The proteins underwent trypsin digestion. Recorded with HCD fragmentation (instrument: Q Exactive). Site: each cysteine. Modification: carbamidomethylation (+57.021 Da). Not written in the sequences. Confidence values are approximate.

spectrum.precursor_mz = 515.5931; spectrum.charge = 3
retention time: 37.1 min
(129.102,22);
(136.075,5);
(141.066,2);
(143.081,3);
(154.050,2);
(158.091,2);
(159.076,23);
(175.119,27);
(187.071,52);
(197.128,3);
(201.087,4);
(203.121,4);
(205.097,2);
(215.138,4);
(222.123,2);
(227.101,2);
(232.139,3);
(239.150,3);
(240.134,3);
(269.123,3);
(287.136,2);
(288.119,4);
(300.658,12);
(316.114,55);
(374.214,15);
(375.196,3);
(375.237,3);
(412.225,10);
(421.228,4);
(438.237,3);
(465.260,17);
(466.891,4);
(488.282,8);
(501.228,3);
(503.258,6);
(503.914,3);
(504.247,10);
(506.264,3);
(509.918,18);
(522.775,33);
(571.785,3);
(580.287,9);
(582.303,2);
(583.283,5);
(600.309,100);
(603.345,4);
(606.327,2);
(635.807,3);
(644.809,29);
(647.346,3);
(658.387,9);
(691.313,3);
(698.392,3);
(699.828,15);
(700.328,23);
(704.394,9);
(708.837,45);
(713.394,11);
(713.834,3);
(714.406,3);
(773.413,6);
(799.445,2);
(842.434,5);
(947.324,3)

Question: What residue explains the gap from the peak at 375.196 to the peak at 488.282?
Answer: The two peaks differ by 113.086; this matches leucine or isoleucine (L/I), residue mass 113.084.

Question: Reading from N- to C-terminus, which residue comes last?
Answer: R, that is, arginine.

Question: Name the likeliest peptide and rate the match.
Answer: KQEDDRDGLLAER
Reliability: 99%

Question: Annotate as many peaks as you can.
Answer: 175.12: y1 | 375.20: y3 | 488.28: y4 | 658.39: y6 | 773.41: y7 | 465.26: y8++ | 522.78: y9++ | 580.29: y10++ | 644.81: y11++ | 708.84: y12++ | 501.23: b4 | 158.09: y1-NH3 | 287.14: y2-NH3 | 635.81: y11-H2O++ | 699.83: y12-H2O++ | 700.33: y12-NH3++ | 239.15: b2-H2O | 240.13: b2-NH3 | 509.92: precursor-NH3+++
Another precursor seems to contribute: DAEIPEGAAR (2+), giving 187.07: b2 | 316.11: b3 | 374.21: y4 | 503.26: y5 | 600.31: y6 | 713.39: y7 | 842.43: y8